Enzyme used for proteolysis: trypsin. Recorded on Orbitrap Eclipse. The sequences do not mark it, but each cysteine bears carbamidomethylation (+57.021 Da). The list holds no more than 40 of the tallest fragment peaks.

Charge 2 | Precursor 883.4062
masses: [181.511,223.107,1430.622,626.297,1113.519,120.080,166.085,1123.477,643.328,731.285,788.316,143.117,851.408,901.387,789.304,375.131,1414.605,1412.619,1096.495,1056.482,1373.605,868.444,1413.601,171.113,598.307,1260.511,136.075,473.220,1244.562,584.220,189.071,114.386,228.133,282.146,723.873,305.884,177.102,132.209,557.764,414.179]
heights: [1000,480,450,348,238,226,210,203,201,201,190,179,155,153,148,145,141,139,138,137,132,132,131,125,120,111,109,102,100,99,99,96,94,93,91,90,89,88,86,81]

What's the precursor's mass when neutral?
1764.798 Da, which is the difference m/z − 1.00728 multiplied by 2.

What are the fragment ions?
y1+	166.085
y2+	223.107
y12+	1123.477
b2+	171.113
b3+	228.133
b7+	643.328
b10+	868.444
b12+	1056.482
b13+	1113.519
b14+	1244.562
b15+	1373.605
b16+	1430.622
b7-NH3+	626.297
b10-NH3+	851.408
b13-NH3+	1096.495
b16-H2O+	1412.619
b16-NH3+	1413.601
a2+	143.117
internal-GM	189.071
internal-GMEG	375.131
internal-PAGMG	414.179
Imm-F	120.080
b16-NH3+ isotope	1414.605

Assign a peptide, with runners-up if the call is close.
GIGMGNIGPAGMGMEGIGF
Confidence: 0.99

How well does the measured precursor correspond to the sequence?
The expected m/z is 883.4071, making the error -1.1 ppm.